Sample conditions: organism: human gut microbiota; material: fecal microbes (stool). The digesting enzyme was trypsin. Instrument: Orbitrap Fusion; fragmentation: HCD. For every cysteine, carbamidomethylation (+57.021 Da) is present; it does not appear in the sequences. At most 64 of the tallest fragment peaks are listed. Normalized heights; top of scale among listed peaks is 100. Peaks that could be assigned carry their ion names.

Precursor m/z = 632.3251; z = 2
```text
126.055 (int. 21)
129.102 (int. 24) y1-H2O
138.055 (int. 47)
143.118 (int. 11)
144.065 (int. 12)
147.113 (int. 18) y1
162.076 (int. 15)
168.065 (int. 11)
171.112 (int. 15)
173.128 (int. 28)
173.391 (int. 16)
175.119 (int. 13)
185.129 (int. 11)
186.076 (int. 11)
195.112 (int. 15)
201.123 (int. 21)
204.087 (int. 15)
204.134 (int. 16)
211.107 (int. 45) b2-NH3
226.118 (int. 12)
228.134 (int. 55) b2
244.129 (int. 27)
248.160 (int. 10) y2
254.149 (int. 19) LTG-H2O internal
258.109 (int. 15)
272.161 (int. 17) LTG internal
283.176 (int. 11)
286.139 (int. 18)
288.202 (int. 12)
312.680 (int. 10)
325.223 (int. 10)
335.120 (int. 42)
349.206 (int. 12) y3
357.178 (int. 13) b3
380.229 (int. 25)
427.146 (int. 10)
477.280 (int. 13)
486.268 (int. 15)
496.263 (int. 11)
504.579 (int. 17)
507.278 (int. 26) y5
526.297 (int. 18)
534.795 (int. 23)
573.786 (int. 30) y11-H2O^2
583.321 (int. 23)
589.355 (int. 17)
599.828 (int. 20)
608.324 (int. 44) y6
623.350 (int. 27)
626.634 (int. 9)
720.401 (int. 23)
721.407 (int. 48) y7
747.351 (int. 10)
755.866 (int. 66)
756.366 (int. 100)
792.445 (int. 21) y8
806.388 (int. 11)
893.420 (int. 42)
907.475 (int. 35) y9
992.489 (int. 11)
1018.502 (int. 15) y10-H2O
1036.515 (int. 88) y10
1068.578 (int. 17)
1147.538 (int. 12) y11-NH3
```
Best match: VQEDALTGTTTK (99%)
Mods: none; Molecular formula: C52H90N14O22; Precursor mass error: +0.2 ppm; Bond coverage: 9 of 11; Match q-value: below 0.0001; Measured neutral mass: 1262.636 Da; Residues whose order the peaks leave open: V1-Q2, G8-T9